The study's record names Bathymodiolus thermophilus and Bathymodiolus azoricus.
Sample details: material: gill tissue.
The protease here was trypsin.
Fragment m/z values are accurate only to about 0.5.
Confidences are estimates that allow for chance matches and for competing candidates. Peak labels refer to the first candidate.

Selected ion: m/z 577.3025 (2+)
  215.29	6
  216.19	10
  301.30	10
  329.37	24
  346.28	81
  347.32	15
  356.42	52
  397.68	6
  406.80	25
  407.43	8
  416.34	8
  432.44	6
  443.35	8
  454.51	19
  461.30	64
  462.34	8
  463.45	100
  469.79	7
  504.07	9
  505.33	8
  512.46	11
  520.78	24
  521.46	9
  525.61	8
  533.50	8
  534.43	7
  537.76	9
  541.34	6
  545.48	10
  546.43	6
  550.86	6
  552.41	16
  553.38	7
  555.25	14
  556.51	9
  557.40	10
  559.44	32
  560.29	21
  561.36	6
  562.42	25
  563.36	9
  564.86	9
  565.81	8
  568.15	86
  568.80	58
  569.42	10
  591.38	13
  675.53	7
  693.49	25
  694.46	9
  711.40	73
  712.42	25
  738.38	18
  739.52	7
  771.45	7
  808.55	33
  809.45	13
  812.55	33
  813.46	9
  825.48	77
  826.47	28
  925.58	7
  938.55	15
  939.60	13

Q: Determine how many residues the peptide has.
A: 10 residues in total.

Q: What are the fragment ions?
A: y8(2+) at 463.45, parent-H2O(2+) at 568.15, y3 at 346.28, y6 at 711.40, y4 at 461.30, y6(2+) at 356.42, y7 at 812.55, b7 at 808.55, y6 M+1 at 712.42, y7(2+) at 406.80, b5-H2O at 562.42, b6 at 693.49, a5 at 552.41, b7 M+1 at 809.45, y5-NH3 at 557.40, b5-H2O M+1 at 563.36, y7 M+1 at 813.46, y4 M+1 at 462.34, b4 at 443.35, b6-H2O at 675.53, y8 at 925.58, y2-NH3 at 215.29

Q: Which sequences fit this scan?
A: LDLTHIDNGR, probability 99%

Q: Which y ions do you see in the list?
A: y3, y4, y6, y7 and y8.